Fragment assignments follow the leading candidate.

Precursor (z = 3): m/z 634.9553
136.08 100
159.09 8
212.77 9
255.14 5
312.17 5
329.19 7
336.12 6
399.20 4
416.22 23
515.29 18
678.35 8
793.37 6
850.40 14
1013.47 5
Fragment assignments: y3 (329.19), y4 (416.22), y5 (515.29), y6 (678.35), y8 (850.40), y9 (1013.47), y2-NH3 (255.14), y3-NH3 (312.17), y4-NH3 (399.20), int(YGD) (336.12), imm(Y) (136.08), imm(W) (159.09)
Sequences that fit:
1. WSISDTAEYGDYVSGPR [high]
Mods: none
Elemental formula: C84H119N21O30
Monoisotopic mass: 1901.8432 Da
Error: +0.5 ppm
Backbone bonds with an ion: 6 of 16
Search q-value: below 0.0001
Source protein: Ketol-acid reductoisomerase (NADP(+)) (ilvC, A0A147F7R1)
Residues: 249-265
Neutral mass: 1901.844 Da
Order not shown by the fragments: W1-E8, G10-D11, G15-R17

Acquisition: The sample originates from Microbacterium sp. LEw-1055. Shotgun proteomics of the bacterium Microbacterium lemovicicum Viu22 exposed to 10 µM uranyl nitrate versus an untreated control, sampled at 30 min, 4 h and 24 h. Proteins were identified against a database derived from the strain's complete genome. The sample: strain: Viu22. Digestion protease: trypsin. The spectra were recorded on Q Exactive HF.